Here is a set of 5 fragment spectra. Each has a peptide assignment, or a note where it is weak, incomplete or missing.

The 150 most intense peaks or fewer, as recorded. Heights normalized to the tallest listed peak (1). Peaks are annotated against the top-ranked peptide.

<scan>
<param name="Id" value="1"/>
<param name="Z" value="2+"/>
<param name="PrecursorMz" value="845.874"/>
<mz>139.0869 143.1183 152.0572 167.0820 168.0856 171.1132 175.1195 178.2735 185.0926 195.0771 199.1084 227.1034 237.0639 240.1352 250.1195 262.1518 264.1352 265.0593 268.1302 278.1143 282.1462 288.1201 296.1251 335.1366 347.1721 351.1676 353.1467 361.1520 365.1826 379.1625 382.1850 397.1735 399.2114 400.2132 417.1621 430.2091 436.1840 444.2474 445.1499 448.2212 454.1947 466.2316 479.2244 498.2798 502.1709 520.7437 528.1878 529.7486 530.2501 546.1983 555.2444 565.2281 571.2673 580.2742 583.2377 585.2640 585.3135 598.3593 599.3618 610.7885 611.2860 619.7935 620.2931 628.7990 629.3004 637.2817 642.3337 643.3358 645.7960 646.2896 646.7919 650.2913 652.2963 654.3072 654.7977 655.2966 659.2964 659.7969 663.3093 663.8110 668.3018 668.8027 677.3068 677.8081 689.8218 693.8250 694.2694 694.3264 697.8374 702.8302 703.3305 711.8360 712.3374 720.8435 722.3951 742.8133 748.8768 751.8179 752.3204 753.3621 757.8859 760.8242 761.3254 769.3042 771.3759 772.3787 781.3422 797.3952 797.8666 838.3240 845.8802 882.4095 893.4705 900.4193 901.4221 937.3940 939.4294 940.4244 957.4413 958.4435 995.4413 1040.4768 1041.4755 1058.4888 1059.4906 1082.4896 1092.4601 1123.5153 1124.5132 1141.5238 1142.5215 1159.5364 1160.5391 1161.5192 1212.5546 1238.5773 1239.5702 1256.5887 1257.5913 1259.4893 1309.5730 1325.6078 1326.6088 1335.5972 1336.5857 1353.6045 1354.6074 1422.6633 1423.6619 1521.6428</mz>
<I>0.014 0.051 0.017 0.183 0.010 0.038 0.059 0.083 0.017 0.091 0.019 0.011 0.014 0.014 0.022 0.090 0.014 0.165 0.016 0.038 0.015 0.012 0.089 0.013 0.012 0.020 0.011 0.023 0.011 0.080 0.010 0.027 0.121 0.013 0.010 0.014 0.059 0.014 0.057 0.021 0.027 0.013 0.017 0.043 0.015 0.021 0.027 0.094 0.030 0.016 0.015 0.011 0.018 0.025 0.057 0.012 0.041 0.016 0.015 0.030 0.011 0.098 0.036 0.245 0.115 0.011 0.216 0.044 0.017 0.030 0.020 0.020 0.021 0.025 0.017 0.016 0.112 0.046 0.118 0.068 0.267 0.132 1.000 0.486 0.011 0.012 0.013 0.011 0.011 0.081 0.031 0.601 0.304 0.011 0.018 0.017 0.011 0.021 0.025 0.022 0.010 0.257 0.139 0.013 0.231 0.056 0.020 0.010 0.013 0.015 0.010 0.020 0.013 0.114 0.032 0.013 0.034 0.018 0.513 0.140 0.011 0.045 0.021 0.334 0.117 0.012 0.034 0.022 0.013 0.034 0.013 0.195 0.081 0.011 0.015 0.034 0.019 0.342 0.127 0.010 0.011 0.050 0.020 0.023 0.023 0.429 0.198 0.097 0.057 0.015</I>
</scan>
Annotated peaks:
711.8360,y14-H3PO4++
957.4413,y9
1256.5887,y12
1058.4888,y10
712.3374,y14-H3PO4++ iso1
760.8242,y14++
628.7990,y12++
771.3759,y7
642.3337,y6
1159.5364,y11
265.0593,int. PS[Phospho]
958.4435,y9 iso1
761.3254,y14++ iso1
1257.5913,y12 iso1
399.2114,y3
663.3093,y13-H3PO4++
1059.4906,y10 iso1
629.3004,y12++ iso1
900.4193,y8
619.7935,y12-H2O++
1422.6633,y14-H3PO4
529.7486,y10++
262.1518,y2
1160.5391,y11 iso1
663.8110,y13-H3PO4++ iso1
175.1195,y1
1423.6619,y14-H3PO4 iso1
772.3787,y7 iso1
143.1183,a2
1325.6078,y13-H3PO4
1040.4768,y10-H2O
643.3358,y6 iso1
498.2798,y4
585.3135,y5
171.1132,b2
620.2931,y12-H2O++ iso1
1238.5773,y12-H2O
939.4294,y9-H2O
1141.5238,y11-H2O
901.4221,y8 iso1
530.2501,y10++ iso1
580.2742,y11++
752.3204,y14-H2O++ iso1
753.3621,y7-H2O
520.7437,y10-H2O++
1041.4755,y10-H2O iso1
751.8179,y14-H2O++
882.4095,y8-H2O
1326.6088,y13-H3PO4 iso1
199.1084,int. PT
1239.5702,y12-H2O iso1
571.2673,y11-H2O++
940.4244,y9-H2O iso1
479.2244,y9++
237.0639,int. PS[Phospho]-CO
400.2132,y3 iso1
1142.5215,y11-H2O iso1
288.1201,int. TGE
417.1621,int. TGEE
845.8802,precursor++
382.1850,y3-NH3
Best candidate: AVPS[Phospho]PTTGEEGSVHSR [very high, 99%]
Formula: C66H108N21O29P | Intensity explained: 56% | Backbone bonds with an ion: 13 of 15 | Measured neutral mass: 1689.733 Da | Order not fixed by the main ion series: A1-V2, P3-S4

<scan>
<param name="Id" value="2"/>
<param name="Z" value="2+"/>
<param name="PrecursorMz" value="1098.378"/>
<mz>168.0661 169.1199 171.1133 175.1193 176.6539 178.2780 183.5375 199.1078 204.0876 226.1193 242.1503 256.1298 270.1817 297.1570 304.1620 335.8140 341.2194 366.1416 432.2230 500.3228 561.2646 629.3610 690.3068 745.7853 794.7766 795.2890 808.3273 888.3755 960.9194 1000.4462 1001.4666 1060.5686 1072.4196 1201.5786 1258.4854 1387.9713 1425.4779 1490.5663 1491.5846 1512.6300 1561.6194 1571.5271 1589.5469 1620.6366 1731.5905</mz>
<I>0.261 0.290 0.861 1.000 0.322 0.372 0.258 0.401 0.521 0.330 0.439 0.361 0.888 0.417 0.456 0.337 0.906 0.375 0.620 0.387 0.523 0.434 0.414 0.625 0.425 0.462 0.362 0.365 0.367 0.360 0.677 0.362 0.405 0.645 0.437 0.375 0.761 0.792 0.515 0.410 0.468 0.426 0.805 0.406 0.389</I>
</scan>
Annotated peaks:
175.1193,y1
341.2194,b4
270.1817,b3
171.1133,b2
432.2230,y3
561.2646,y4
304.1620,y2
242.1503,int. VAA
690.3068,y5
888.3755,y7-H3PO4
Best candidate: GLVAAYS[Phospho]GES[Phospho]DS[Phospho]EEEQER [high, 85%]; else GLVAAY[Phospho]S[Phospho]GESDS[Phospho]EEEQER [very low, 5%]; else GLVAAY[Phospho]SGES[Phospho]DS[Phospho]EEEQER [very low, 5%]
Too few site-determining ions to place the modification firmly.
Formula: C79H125N22O45P3 | Intensity explained: 29% | Backbone bonds with an ion: 8 of 17 | Measured neutral mass: 2194.741 Da | Order not fixed by the main ion series: G1-L2, A5-E13

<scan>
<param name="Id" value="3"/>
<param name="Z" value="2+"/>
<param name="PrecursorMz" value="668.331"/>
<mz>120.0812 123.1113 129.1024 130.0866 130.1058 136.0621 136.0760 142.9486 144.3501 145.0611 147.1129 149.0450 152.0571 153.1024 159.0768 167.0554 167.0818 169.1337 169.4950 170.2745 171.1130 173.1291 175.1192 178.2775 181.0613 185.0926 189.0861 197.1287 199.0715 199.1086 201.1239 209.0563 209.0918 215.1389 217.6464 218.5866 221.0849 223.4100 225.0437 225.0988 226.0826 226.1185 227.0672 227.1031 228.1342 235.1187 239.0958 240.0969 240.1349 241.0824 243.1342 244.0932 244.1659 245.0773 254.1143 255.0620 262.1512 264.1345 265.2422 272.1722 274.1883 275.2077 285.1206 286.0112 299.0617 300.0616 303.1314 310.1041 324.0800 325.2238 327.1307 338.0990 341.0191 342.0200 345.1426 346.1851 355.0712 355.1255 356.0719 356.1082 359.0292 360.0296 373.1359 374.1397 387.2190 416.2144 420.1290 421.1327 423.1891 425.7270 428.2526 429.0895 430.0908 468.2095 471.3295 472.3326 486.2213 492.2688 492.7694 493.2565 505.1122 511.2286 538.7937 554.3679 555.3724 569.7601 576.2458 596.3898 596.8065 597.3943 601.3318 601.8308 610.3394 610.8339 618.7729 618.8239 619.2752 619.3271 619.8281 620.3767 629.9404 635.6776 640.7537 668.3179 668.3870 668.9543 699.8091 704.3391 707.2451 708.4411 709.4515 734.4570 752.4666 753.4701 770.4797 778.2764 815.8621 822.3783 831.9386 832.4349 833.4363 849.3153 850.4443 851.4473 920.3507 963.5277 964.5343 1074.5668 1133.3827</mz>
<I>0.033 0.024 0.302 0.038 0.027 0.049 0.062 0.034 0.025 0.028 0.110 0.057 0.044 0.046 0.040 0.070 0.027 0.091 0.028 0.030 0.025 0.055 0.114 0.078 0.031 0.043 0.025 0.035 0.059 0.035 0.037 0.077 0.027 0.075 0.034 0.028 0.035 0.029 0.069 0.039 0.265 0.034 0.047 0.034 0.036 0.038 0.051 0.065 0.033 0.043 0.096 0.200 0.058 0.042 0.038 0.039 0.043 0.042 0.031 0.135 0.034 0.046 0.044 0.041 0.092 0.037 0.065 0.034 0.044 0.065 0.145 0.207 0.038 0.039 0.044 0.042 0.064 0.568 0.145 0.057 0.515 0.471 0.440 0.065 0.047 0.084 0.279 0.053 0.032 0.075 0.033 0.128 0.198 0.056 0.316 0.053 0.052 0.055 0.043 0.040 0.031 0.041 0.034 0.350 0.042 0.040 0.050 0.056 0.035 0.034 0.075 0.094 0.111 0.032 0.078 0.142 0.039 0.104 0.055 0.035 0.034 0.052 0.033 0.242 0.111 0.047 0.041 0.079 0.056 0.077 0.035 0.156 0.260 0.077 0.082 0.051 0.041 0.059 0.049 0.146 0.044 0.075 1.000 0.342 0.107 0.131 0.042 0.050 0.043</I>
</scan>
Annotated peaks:
850.4443,y7
355.1255,b3-H2O
373.1359,b3
554.3679,y5-H3PO4
851.4473,y7 iso1
471.3295,y4
129.1024,y1-H2O
226.0826,b2-H2O
752.4666,y7-H3PO4
244.0932,b2
832.4349,y7-H2O
963.5277,y8
147.1129,y1
243.1342,int. EL
169.1337,int. PV-CO
704.3391,int. PTT[Phospho]PVK
753.4701,y7-H3PO4 iso1
215.1389,int. EL-CO
425.7270,y7++
374.1397,b3 iso1
325.2238,int. PVK
356.1082,b3-NH3
468.2095,b4-H2O
472.3326,y4 iso1
486.2213,b4
1074.5668,y9-H2O
576.2458,int. PTT[Phospho]PV
227.0672,b2-NH3
275.2077,y2
833.4363,y7-H2O iso1
345.1426,a3
964.5343,y8 iso1
555.3724,y5-H3PO4 iso1
130.0866,y1-NH3
197.1287,int. PV
199.1086,int. PT
130.1058,y1-H2O iso1
171.1130,int. PT-CO
Best candidate: ENELPTT[Phospho]PVKK [very high, 98%]
Formula: C55H95N14O22P | Intensity explained: 43% | Backbone bonds with an ion: 6 of 10 | Measured neutral mass: 1334.647 Da | Order not fixed by the main ion series: E1-N2, P5-T7, P8-V9

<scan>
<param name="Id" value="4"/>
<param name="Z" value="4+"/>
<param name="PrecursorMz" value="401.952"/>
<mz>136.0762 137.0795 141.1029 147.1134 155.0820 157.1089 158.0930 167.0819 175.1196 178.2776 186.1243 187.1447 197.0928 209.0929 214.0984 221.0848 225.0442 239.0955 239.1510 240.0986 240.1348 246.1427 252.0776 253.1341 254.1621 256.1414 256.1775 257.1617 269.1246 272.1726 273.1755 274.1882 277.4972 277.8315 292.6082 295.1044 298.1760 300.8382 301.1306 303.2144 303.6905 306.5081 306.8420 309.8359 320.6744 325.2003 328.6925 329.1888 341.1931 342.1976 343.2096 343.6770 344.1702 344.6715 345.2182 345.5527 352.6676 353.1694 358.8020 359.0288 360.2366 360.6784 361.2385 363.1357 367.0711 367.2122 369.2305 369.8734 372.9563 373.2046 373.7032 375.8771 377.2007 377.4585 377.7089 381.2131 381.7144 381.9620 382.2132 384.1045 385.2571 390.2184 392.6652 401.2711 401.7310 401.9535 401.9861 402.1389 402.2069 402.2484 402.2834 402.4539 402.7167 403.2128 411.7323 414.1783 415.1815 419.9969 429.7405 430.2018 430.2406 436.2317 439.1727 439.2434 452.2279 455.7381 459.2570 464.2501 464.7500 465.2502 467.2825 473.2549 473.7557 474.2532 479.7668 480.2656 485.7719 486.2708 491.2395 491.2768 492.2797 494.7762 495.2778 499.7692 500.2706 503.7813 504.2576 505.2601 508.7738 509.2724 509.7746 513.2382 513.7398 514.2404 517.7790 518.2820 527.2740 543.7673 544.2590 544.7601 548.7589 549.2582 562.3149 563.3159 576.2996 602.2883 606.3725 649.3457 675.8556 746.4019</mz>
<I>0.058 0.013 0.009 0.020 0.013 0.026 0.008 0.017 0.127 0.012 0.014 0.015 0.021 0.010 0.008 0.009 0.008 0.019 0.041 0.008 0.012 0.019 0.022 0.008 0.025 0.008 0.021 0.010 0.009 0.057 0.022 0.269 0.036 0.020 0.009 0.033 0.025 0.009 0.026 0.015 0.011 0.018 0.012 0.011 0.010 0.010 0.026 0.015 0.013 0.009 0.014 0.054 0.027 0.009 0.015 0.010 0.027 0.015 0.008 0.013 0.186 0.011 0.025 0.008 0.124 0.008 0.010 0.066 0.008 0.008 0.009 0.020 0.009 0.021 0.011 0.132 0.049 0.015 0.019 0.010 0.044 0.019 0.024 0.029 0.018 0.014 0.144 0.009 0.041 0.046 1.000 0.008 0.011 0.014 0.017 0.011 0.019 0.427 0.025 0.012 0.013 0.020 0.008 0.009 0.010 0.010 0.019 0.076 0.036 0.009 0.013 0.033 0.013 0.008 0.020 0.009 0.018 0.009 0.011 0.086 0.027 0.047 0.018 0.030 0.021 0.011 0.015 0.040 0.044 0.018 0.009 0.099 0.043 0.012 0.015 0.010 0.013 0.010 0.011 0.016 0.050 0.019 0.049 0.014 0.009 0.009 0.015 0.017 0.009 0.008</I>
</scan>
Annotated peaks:
360.2366,y3
381.2131,b8-H3PO4++
175.1196,y1
513.2382,b10-H2O++
491.2768,y4
548.7589,b11-H2O++
562.3149,y5
381.7144,b8-H3PO4++ iso1
508.7738,b11-H3PO4++
513.7398,b10-H2O++ iso1
473.2549,b10-H3PO4++
492.2797,y4 iso1
157.1089,y1-H2O
361.2385,y3 iso1
298.1760,b6++
429.7405,b9-H3PO4++
254.1621,b2
377.4585,precursor-H3PO4++++
549.2582,b11-H2O++ iso1
382.2132,b8-H3PO4++ iso2
246.1427,y4++
509.2724,b11-H3PO4++ iso1
649.3457,y6
303.2144,y2
563.3159,y5 iso1
401.9535,precursor++++
343.2096,y3-NH3
473.7557,b10-H3PO4++ iso1
430.2406,b9-H3PO4++ iso1
430.2018,b8++
514.2404,b10-H2O++ iso2
377.7089,precursor-H3PO4++++ iso1
325.2003,b3
675.8556,y14-H3PO4++
439.2434,b5
509.7746,b11-H3PO4++ iso2
373.7032,y7++
746.4019,y7
474.2532,b10-H3PO4++ iso2
158.0930,y1-NH3
Best candidate: RPAGGRPS[Phospho]PSAMGKR [very high, 99%]
Formula: C62H110N25O21PS | Intensity explained: 26% | Backbone bonds with an ion: 11 of 14 | Measured neutral mass: 1603.779 Da | Order not fixed by the main ion series: R1-P2, P7-S8

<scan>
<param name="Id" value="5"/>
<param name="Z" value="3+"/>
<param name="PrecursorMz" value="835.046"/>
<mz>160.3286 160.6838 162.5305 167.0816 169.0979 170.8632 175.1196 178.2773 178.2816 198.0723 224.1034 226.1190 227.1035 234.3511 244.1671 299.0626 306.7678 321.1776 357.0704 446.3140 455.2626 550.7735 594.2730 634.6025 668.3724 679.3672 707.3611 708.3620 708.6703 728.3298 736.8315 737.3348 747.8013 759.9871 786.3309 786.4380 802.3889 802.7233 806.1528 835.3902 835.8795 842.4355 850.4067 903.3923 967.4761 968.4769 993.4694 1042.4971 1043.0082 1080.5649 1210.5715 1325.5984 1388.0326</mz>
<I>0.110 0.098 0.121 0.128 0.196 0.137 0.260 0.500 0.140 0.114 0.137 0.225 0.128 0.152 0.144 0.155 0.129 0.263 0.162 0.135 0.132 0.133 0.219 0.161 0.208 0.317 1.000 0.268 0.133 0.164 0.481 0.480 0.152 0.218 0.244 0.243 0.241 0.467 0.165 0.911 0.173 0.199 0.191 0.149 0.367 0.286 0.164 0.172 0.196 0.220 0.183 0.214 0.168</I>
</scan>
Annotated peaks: no ion series assigned
Best candidate: no confident match
Measured neutral mass: 2502.116 Da

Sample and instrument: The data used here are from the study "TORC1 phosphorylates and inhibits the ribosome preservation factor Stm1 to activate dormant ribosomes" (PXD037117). The study covers Saccharomyces cerevisiae and Homo sapiens. Acquisition instrument: Orbitrap Fusion Lumos.